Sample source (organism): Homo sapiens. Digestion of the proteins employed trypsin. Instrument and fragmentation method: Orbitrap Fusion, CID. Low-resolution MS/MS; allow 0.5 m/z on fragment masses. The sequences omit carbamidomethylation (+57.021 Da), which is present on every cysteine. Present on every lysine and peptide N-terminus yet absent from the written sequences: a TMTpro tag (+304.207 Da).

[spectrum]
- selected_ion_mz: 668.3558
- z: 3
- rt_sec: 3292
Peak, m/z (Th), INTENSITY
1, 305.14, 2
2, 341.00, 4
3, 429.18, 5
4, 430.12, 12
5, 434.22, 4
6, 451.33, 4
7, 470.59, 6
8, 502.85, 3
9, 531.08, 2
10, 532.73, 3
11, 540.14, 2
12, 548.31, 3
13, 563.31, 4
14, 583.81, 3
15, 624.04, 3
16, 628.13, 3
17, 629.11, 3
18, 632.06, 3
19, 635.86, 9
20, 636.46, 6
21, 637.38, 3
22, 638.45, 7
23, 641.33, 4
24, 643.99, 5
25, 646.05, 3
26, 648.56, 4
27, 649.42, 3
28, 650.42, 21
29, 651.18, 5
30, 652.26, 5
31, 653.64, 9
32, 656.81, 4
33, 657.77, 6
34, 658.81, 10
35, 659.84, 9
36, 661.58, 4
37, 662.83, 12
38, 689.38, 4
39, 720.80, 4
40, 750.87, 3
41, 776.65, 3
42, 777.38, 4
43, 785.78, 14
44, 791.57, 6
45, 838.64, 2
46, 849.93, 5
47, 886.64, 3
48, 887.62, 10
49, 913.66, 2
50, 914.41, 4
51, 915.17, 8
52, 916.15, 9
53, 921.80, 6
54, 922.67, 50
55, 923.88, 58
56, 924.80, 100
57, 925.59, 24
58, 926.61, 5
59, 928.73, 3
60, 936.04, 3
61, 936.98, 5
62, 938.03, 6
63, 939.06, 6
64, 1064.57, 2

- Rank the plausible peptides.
  EESTSSGNVSNRK
P(correct): 90%
Could also be: none

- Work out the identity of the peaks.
  451.33 (y1 +K) | 785.78 (y12 2+) | 563.31 (b2 +EE) | 650.42 (b3 +S)

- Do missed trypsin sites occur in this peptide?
  The chain stayed uncut after R12, which makes 1.

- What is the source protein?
  Transcription elongation factor A protein 1 (TCEA1, P23193), residues 105 to 117.

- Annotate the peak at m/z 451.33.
  m/z 451.33 is y1: the last residue (K), charge 1+.

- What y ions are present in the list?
  y1 and y12.